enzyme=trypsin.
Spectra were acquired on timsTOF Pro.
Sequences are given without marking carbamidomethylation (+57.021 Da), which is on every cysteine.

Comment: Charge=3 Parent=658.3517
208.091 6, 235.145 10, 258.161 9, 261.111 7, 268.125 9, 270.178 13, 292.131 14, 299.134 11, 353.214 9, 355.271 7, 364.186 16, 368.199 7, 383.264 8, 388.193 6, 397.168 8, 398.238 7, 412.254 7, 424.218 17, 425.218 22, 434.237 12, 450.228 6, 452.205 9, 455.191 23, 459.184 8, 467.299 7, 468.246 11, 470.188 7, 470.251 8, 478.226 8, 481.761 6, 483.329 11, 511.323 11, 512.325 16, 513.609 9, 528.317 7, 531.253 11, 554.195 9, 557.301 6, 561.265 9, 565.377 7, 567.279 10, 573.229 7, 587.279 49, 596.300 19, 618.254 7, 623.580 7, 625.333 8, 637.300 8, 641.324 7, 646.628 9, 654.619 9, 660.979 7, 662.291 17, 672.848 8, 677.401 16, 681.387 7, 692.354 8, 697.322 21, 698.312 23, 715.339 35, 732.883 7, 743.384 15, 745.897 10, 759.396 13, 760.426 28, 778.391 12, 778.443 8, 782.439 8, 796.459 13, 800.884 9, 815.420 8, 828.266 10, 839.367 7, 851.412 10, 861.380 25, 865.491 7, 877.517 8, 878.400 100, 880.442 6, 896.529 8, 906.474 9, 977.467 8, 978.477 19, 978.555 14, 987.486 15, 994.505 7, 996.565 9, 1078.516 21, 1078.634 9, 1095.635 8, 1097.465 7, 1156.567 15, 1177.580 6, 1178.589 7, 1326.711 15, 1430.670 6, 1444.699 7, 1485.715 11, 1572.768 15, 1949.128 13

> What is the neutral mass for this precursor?
1972.033 Da, where the mass equals 3 times (m/z − 1.00728).

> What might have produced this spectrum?
VGLLQPSTVTVYQYYNK
Estimated probability: 99%

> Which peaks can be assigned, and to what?
878.400 is y6; 587.279 is y4; 715.339 is y5; 861.380 is y6-NH3; 698.312 is y5-NH3; 455.191 is int. YQY; 1078.516 is y8; 424.218 is y3; 364.186 is int. TVY; 677.401 is b7-H2O; 1572.768 is y13-H2O; 978.555 is b10-H2O; 796.459 is b8; 270.178 is b3; 483.329 is a5; 511.323 is b5; 531.253 is y8-NH3++; 996.565 is b10; 1095.635 is b11; 383.264 is b4; 877.517 is b9-H2O; 977.467 is y7; 778.443 is b8-H2O; 618.254 is int. YQYY; 412.254 is int. GLLQ; 1178.589 is y9 isotope; 355.271 is a4; 1444.699 is y12-H2O; 1177.580 is y9